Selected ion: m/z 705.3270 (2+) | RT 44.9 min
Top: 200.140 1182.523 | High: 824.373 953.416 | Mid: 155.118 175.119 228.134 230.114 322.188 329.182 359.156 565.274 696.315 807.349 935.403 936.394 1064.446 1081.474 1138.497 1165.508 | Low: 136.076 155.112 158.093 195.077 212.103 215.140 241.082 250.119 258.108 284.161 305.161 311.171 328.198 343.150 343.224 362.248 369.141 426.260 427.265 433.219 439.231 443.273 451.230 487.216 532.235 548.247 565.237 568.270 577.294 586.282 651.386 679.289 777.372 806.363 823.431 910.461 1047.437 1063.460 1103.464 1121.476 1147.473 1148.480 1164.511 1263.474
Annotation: 175.12 is y1 +R, 322.19 is y2 +F, 451.23 is y3 +E, 565.27 is y4 +N, 696.32 is y5 +M, 824.37 is y6 +Q, 953.42 is y7 +E, 1081.47 is y8 +Q, 1182.52 is y9 +T, 228.13 is b2 +[Carbamidomethyl]-GI, 329.18 is b3 +T, 586.28 is b5 +QE, 158.09 is y1-NH3, 305.16 is y2-NH3, 433.22 is y3-H2O, 548.25 is y4-NH3, 679.29 is y5-NH3, 806.36 is y6-H2O, 807.35 is y6-NH3, 935.40 is y7-H2O, 936.39 is y7-NH3, 1063.46 is y8-H2O, 1064.45 is y8-NH3, 532.24 is y8-H2O(2+), 1164.51 is y9-H2O, 311.17 is b3-H2O, 439.23 is b4-H2O, 568.27 is b5-H2O, 200.14 is a2, 212.10 is int. TQ-H2O, 215.14 is int. IT, 230.11 is int. TQ, 258.11 is int. QE, 359.16 is int. TQE, 487.22 is int. TQEQ
Call: [Carbamidomethyl]-GITQEQMNEFR
Confidence: 70%
Other contenders: none of these 30%

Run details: organism=Mus musculus. Digestion of the proteins employed trypsin. Acquired on Q Exactive.